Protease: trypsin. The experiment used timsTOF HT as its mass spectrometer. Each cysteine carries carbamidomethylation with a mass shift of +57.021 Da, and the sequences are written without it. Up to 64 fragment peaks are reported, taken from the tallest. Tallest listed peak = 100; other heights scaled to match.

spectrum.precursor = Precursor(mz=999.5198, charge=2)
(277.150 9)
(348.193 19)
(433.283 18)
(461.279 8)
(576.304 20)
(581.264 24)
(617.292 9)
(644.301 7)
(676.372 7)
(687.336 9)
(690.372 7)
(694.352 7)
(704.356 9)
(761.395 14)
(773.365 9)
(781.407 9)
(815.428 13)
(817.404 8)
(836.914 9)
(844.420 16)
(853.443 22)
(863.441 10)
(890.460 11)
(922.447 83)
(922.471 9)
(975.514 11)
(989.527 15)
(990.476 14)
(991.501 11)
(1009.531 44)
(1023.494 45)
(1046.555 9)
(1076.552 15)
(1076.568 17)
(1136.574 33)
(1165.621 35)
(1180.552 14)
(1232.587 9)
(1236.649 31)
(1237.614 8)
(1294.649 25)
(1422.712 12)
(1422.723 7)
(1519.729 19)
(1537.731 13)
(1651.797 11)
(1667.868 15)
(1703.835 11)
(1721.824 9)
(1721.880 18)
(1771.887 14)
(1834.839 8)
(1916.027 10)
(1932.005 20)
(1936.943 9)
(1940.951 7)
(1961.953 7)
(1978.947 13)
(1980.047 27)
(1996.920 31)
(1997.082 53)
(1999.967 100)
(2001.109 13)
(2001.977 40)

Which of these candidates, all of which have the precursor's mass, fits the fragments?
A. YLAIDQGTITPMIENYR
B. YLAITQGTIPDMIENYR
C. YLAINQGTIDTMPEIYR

A, sequence YLAIDQGTITPMIENYR. A count of matched b and y ions gives 18 for A, 8 for B and 5 for C.

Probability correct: 90%
Interpreted peaks: 581.264 y4, 694.352 y5, 922.447 y7, 1023.494 y8, 1136.574 y9, 1237.614 y10, 1294.649 y11, 1422.712 y12, 1537.731 y13, 1721.880 y15, 277.150 b2, 348.193 b3, 461.279 b4, 576.304 b5, 704.356 b6, 761.395 b7, 975.514 b9, 1076.568 b10, 1519.729 y13-H2O, 817.404 y14-NH3(2+), 1703.835 y15-H2O, 687.336 b6-NH3, 844.420 b8-H2O, 433.283 a4, 676.372 a6
Likely also present: LLVSEGYAGVGVYNLSTGAK/2 at m/z 999.53, with 853.443 y8, 890.460 b9, 989.527 b10, 1009.531 y10, 1046.555 b11, 1165.621 y12, 1422.723 b14, 1771.887 y18